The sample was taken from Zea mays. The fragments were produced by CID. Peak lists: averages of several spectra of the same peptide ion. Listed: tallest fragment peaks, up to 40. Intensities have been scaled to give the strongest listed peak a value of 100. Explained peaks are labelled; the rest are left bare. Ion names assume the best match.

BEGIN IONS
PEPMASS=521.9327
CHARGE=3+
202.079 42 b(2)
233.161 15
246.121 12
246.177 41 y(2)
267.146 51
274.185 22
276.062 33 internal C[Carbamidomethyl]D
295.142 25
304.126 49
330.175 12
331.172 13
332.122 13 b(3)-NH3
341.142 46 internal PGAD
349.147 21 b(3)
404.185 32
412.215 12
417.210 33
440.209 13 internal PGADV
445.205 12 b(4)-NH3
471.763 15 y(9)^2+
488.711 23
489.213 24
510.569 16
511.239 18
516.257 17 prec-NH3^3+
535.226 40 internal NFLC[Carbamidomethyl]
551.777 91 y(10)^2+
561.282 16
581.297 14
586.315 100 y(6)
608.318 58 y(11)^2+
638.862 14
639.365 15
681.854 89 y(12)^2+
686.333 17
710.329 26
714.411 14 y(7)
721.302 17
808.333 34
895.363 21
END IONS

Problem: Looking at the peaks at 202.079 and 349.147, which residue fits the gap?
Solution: The interval measures 147.068 and matches phenylalanine (F), residue mass 147.068.

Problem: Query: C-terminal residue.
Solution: The residue is lysine (K).

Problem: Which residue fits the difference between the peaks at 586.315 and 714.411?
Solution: With a residue mass of 128.095, lysine (K) matches the gap of 128.096.

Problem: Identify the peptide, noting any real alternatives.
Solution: SNFLC[Carbamidomethyl]DLKPGADVK
P(correct): 0.99

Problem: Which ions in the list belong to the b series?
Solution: b2 and b3.

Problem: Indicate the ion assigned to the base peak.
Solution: At m/z 586.315 the ion is y(6), which denotes the last 6 residues (PGADVK), charge 1+.

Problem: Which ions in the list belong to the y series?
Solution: y2, y6, y7, y9, y10, y11 and y12.